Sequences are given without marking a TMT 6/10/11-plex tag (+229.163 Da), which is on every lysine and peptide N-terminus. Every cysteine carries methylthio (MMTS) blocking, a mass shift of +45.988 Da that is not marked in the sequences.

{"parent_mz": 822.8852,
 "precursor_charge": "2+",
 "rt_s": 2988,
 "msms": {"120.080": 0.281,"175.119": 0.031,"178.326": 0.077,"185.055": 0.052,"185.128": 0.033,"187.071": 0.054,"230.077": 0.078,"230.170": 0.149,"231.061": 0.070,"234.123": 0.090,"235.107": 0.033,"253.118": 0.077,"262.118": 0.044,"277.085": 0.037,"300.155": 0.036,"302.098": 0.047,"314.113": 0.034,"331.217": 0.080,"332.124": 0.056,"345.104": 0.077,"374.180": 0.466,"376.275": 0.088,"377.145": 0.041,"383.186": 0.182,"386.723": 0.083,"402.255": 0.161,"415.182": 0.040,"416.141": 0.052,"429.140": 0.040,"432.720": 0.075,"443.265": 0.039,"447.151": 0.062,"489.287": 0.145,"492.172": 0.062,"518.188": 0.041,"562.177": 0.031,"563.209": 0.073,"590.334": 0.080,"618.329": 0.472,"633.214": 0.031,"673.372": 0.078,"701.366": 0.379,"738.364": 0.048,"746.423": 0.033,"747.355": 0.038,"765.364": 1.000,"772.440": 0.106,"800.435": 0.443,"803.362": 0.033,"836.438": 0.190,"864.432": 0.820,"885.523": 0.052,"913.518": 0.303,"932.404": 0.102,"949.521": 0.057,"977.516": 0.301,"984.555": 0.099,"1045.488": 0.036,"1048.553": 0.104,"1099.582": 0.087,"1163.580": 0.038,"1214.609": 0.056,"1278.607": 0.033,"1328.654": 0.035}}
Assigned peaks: 253.12 -> y2+ +FS, 331.22 -> b1+ +T, 402.26 -> b2+ +A, 489.29 -> b3+ +S, 618.33 -> b4+ +E, 765.36 -> b5+ +M[+15.9949], 864.43 -> b6+ +V, 977.52 -> b7+ +L, 1048.55 -> b8+ +A, 1163.58 -> b9+ +D, 1278.61 -> b10+ +D, 235.11 -> y2-H2O+, 701.37 -> b5-CH4SO+, 747.36 -> b5-H2O+, 800.44 -> b6-CH4SO+, 913.52 -> b7-CH4SO+, 984.56 -> b8-CH4SO+, 1099.58 -> b9-CH4SO+, 1214.61 -> b10-CH4SO+, 1328.65 -> b11-CH4SO+, 590.33 -> a4+, 836.44 -> a6+, 949.52 -> a7+, 185.13 -> int(LA), 187.07 -> int(AD), 230.08 -> int(DN), 231.06 -> int(DD), 234.12 -> int(NF-CO), 262.12 -> int(NF), 277.09 -> int(EM[+15.9949]), 300.16 -> int(LAD), 302.10 -> int(ADD), 345.10 -> int(DDN), 377.15 -> int(DNF), 415.18 -> int(LADD), 416.14 -> int(ADDN), 492.17 -> int(DDNF), 120.08 -> immonium F, 230.17 -> cleaved tag
Candidate: TASEM[+15.9949]VLADDNFS, confident
Mods: oxidation on M5
Error: +0.4 ppm
Explained intensity: 76%
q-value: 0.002
Observed mass: 1643.756 Da
Order not shown by the fragments: F12-S13

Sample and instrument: Organism of origin: Mus musculus. Experimental condition: strain: C57BL/6J; material: quadriceps muscle; extract: TiO2 phosphopeptide enrichment (acetyl-lysine flow-through); sex: male; mixed groups: young, aged, aged + Corylin, pooled reference. The digest was prepared with trypsin. The peptides were measured on Orbitrap Fusion Lumos.